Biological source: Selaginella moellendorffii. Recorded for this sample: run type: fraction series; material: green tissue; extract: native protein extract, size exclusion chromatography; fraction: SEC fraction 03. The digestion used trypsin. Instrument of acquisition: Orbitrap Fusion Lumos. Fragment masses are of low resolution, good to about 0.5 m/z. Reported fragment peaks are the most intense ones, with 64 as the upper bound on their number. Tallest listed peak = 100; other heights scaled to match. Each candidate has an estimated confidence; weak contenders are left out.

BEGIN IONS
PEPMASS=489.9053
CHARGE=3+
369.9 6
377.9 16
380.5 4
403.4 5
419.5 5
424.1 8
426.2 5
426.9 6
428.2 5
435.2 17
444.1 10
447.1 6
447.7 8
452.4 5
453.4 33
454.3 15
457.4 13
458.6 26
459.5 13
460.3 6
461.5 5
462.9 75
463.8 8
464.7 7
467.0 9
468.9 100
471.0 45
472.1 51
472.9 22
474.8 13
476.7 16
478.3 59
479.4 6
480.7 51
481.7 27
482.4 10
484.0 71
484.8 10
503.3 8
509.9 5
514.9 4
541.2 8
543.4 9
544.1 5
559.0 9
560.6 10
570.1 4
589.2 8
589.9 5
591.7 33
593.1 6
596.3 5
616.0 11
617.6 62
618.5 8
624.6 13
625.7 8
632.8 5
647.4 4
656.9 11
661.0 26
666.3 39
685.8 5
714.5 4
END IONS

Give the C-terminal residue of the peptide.
K (lysine).

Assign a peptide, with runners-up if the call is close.
M(+15.99)SGGDHIHGGTVVGK, 98%

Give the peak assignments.
y5 503.3 | y8^2 377.9 | y13^2 617.6 | y14^2 661.0 | prec-H2O^3 484.0

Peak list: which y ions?
y5, y8, y13 and y14.

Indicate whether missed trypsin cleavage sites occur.
None present.

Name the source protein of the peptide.
Ribulose bisphosphate carboxylase large chain (rbcL, F4YZH5), residues 320 to 334; number of other genes with the same peptide: 1.

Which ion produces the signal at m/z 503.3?
The ion y5 accounts for m/z 503.3: the last 5 residues (TVVGK), charge 1+.